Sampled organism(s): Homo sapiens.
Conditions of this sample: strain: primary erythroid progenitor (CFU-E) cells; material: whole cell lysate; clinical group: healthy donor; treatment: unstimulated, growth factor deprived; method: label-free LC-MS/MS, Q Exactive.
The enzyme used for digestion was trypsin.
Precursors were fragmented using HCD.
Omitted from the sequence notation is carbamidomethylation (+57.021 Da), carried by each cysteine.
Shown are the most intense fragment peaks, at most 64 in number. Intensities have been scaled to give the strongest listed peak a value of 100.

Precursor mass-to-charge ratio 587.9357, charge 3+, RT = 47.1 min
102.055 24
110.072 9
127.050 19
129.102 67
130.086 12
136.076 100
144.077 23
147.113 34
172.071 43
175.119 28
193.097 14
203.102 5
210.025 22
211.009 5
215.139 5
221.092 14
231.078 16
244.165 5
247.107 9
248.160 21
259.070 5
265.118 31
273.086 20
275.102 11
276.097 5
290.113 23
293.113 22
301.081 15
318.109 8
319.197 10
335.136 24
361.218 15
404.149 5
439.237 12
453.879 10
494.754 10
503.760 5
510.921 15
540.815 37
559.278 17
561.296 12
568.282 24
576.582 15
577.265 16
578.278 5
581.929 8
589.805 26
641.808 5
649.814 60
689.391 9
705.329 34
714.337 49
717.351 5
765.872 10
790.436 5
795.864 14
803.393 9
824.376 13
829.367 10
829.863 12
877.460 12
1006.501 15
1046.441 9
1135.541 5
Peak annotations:
ion	m/z
y1	147.113
y2	248.160
y3	319.197
y5	561.296
y6	689.391
y7	790.436
y8	877.460
y8(2+)	439.237
y9	1006.501
y9(2+)	503.760
y10	1135.541
y10(2+)	568.282
y11(2+)	649.814
y12(2+)	714.337
y13(2+)	795.864
y14(2+)	824.376
b2	172.071
b3	335.136
y1-18	129.102
y1-17	130.086
y9-18(2+)	494.754
y10-18(2+)	559.278
y12-18(2+)	705.329
b3-17	318.109
a2	144.077
p-18(3+)	581.929
GY-28 internal	193.097
GY internal	221.092
YE-28 internal	265.118
YE-18 internal	275.102
YE internal	293.113
imm E	102.055
imm Y	136.076
Assignment: NGYEYEESTKNQATK
How sure: confident, 99%
Modifications: none | Chemical formula: C74H112N20O30 | Backbone bonds with an ion: 13 of 14 | Species: Homo sapiens | Neutral mass: 1760.785 Da | Order not shown by the fragments: N11-Q12